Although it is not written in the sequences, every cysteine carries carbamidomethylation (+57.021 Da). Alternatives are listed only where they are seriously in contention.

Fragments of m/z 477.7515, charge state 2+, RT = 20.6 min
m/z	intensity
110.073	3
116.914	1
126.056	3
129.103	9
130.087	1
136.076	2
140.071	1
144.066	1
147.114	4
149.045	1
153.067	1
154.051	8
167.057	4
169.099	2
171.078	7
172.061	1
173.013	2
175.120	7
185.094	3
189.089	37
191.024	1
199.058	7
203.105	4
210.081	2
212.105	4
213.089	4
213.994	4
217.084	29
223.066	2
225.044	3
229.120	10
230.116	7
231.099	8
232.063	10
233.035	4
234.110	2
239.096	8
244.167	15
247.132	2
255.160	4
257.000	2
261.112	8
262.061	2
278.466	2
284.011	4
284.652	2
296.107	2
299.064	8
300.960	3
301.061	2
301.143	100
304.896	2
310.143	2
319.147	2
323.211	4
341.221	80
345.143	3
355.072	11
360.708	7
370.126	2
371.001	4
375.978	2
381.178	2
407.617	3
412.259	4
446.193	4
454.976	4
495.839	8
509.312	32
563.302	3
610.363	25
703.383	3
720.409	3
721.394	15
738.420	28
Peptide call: SEQTPAPPK [confident]
Elemental formula: C41H67N11O15
Calculated monoisotopic mass: 953.4818 Da
Matched intensity: 51%
Backbone bonds with an ion: 7 of 8
Protein: Hepatocyte nuclear factor 3-gamma (FOXA3, P55318)
Protein positions: 311-319
Protein's organism: Homo sapiens
Precursor neutral mass: 953.488 Da
Annotated peaks: 147.114 [y1] | 244.167 [y2] | 341.221 [y3] | 412.259 [y4] | 509.312 [y5] | 255.160 [y5^2] | 610.363 [y6] | 738.420 [y7] | 217.084 [b2] | 345.143 [b3] | 446.193 [b4] | 129.103 [y1-H2O] | 130.087 [y1-NH3] | 323.211 [y3-H2O] | 720.409 [y7-H2O] | 721.394 [y7-NH3] | 360.708 [y7-H2O^2] | 189.089 [a2] | 169.099 [internal-PA] | 212.105 [internal-QT-H2O] | 230.116 [internal-QT]

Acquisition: Sample source (organism): Homo sapiens. MS/MS fragmentation: HCD.